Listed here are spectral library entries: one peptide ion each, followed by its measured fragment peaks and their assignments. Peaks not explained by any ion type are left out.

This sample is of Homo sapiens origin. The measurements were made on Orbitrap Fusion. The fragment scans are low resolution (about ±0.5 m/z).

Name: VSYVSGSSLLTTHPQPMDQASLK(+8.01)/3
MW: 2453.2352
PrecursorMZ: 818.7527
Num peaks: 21
159.05 27 a_2
187.07 20 b_2
322.16 23 a_3
332.17 62 b_3-18
350.11 49 b_3
355.26 19 y_3
536.25 21 b_5
554.39 13 y_5
731.50 15 y_13^2+
888.17 20 y_16^2+
897.49 36 y_8
898.44 21 y_8 13C
960.36 38 y_18^2+
1003.77 100 y_19^2+
1053.37 26 y_20^2+
1122.56 88 y_10
1123.59 49 y_10 13C
1134.65 19 y_21^2+
1259.63 19 y_11
1260.65 15 y_11 13C
1461.67 18 y_13
Confidence in the match: 99%